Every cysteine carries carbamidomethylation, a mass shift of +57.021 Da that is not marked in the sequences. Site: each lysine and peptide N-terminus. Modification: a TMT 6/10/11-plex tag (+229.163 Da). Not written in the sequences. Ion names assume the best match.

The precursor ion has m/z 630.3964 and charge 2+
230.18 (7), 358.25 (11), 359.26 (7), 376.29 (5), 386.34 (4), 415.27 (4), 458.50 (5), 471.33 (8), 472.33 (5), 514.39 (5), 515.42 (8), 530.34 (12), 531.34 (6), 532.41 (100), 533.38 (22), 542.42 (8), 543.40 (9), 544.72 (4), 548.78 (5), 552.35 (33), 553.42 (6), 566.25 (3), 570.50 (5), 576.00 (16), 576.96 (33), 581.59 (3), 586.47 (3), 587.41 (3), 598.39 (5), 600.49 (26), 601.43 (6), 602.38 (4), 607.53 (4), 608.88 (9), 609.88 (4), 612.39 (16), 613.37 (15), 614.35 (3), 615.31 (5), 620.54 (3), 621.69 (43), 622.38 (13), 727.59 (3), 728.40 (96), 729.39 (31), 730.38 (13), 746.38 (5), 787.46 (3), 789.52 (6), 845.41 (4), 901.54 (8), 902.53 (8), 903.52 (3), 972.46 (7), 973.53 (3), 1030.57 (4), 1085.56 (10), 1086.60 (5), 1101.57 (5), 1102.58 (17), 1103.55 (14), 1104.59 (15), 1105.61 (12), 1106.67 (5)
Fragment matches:
b1	358.25
y1	376.29
b2	471.33
y2-NH3	515.42
y2	532.41
y2 isotope	533.38
b3	542.42
p-H2O++	621.69
p-NH3++	622.38
b5	728.40
b5 isotope	729.39
y5	789.52
y6	902.53
y6 isotope	903.52
Proposed peptide: QIAADRK
Certainty: tentative
Alternatives: QIADARK [speculative]

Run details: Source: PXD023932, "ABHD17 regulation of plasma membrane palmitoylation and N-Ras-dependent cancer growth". Sample source (organism): Homo sapiens. The sample: strain: OCI-AML3; material: cells. The sample was digested using trypsin. Ions fragmented via CID. Fragment m/z values are accurate only to about 0.5.